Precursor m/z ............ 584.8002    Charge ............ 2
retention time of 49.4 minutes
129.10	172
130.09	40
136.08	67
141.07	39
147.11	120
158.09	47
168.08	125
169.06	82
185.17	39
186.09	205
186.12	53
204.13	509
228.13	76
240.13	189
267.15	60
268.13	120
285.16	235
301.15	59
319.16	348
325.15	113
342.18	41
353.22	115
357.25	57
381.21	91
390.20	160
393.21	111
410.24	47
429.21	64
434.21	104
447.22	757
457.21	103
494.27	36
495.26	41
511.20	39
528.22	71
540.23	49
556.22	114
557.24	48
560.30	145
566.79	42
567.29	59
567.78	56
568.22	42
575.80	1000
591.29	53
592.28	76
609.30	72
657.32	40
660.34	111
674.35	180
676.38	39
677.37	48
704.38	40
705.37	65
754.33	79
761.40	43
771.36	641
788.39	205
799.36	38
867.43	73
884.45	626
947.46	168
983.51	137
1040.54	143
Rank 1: [Gln->pyro-Glu]-QGVLNNIGADGK
ID confidence: 0.99
Other possibilities: none close
PTMs: cyclisation to pyroglutamate on the N-terminus
Molecular formula: C49H81N15O18
Monoisotopic mass: 1167.5884 Da
Bond coverage: 10 of 11
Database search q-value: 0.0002
Taxon: Aspergillus oryzae
Observed mass: 1167.586 Da
Ions assigned: {"p-H2O 2+": 575.80, "y5": 447.22, "y8-NH3": 771.36, "y9-NH3": 884.45, "y2": 204.13, "y3": 319.16, "int NIG": 285.16, "y8": 788.39, "a3": 240.13, "y7": 674.35, "y1-H2O": 129.10, "b10-H2O": 947.46, "y4": 390.20, "y6": 560.30, "y11-NH3": 1040.54, "y10-NH3": 983.51, "b3": 268.13, "y1": 147.11, "a4": 353.22, "b4": 381.21, "b2": 169.06, "b6-NH3": 592.28, "int LN": 228.13, "b6": 609.30, "y5-H2O": 429.21, "y3-H2O": 301.15, "y2-H2O": 186.12, "b6-H2O": 591.29, "b8-H2O": 761.40, "b5": 495.26, "int LNN": 342.18, "y1-NH3": 130.09, "b7-H2O": 704.38, "y7-NH3": 657.32, "a2": 141.07}

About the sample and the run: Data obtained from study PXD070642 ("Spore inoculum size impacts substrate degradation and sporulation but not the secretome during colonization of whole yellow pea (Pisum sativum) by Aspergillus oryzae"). The study covers Lathyrus oleraceus and Aspergillus oryzae RIB40. Recorded for this sample: material: aqueous extract of colonized pea; time: 7 days; medium: whole yellow pea (solid-state fermentation). Digestion protease: trypsin. The data come from Orbitrap Exploris 480.